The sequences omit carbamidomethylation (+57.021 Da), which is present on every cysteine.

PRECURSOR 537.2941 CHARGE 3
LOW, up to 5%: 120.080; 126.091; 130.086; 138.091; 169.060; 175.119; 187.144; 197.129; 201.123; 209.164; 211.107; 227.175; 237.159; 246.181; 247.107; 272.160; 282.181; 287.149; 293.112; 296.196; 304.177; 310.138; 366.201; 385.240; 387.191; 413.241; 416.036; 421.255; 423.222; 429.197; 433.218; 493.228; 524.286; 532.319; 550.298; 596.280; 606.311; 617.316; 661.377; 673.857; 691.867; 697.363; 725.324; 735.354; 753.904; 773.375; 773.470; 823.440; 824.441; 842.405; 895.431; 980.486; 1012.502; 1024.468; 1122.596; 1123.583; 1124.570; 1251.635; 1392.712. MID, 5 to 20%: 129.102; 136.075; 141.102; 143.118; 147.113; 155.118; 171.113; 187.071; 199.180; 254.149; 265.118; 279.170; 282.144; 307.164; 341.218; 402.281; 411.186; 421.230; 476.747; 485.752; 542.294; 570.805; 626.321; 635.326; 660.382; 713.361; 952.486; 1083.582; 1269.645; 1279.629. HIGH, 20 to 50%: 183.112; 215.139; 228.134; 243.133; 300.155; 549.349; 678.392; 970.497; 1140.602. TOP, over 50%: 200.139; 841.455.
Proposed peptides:
* NLIEGLEYEFRVK - very likely
Mods: none | Chemical formula: C74H116N18O22 | Theoretical neutral mass: 1608.8512 Da | From protein: Titin (TTN, Q8WZ42) | Protein positions: 31815-31827 | Organism: Homo sapiens
What each peak is: {"immonium F": 120.08, "y1-H2O": 129.10, "y1-NH3": 130.09, "immonium Y": 136.08, "int GL-CO": 143.12, "y1": 147.11, "int EG-H2O": 169.06, "int GL": 171.11, "int EG": 187.07, "int LI-CO": 199.18, "a2": 200.14, "b2-NH3": 211.11, "int IE-CO": 215.14, "int LI": 227.18, "b2": 228.13, "int IE": 243.13, "y2": 246.18, "int EY-CO": 265.12, "int IEG-H2O": 282.14, "int EY": 293.11, "int IEG": 300.16, "int FR": 304.18, "b3": 341.22, "y3": 402.28, "int LIEG": 413.24, "y6^2": 421.23, "int EGLE": 429.20, "int EFR": 433.22, "y7-H2O^2": 476.75, "y7^2": 485.75, "y4-NH3": 532.32, "y8^2": 542.29, "y4": 549.35, "y9^2": 570.81, "int YEFR": 596.28, "y10-H2O^2": 626.32, "y10^2": 635.33, "y5-H2O": 660.38, "y5": 678.39, "y11^2": 691.87, "y6-H2O": 823.44, "y6": 841.46, "y7-H2O": 952.49, "y7": 970.50, "y8": 1083.58, "y9-H2O": 1122.60, "y9-NH3": 1123.58, "y9": 1140.60, "y10-H2O": 1251.64, "y10": 1269.65}

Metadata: Sampled organism(s): Homo sapiens. Conditions of this sample: clinical group: histologically normal; time: fetal; material: heart; extract: basic reversed-phase peptide fractionation; method: basic reversed-phase fractionation, LTQ Orbitrap Elite; fraction: 12. Digestion was done with trypsin. Fragmentation type: HCD.